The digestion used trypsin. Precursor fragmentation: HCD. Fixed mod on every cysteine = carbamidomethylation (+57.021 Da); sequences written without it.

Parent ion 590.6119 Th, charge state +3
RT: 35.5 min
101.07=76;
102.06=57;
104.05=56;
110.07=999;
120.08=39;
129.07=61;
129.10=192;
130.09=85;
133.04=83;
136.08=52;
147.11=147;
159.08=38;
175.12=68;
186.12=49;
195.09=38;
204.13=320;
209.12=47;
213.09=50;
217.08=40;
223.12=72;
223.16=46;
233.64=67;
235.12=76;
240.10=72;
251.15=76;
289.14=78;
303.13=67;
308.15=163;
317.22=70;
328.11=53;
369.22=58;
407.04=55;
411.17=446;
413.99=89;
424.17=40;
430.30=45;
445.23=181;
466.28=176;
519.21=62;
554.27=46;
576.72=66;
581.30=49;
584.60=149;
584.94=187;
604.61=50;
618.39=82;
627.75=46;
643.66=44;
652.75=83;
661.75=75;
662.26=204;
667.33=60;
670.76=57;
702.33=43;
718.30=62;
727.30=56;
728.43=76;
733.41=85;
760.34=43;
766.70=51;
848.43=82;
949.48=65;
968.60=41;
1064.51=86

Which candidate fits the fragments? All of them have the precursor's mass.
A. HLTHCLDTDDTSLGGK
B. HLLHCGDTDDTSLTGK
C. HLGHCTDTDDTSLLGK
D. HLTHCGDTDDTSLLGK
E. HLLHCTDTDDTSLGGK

C (HLGHCTDTDDTSLLGK).

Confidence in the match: firm
Assignments: 147.11: y1 | 204.13: y2 | 317.22: y3 | 430.30: y4 | 618.39: y6 | 733.41: y7 | 848.43: y8 | 949.48: y9 | 1064.51: y10 | 760.34: y14(2+) | 251.15: b2 | 445.23: b4 | 223.12: b4(2+) | 303.13: b5(2+) | 411.17: b7(2+) | 519.21: b9(2+) | 576.72: b10(2+) | 670.76: b12(2+) | 727.30: b13(2+) | 129.10: y1-H2O | 130.09: y1-NH3 | 186.12: y2-H2O | 661.75: b12-H2O(2+) | 718.30: b13-H2O(2+) | 223.16: a2 | 584.60: prec-H2O(3+) | 195.09: internal GH | 217.08: internal TD | 110.07: immonium H | 133.04: immonium C(cam) | 584.94: prec-H2O(3+) isotope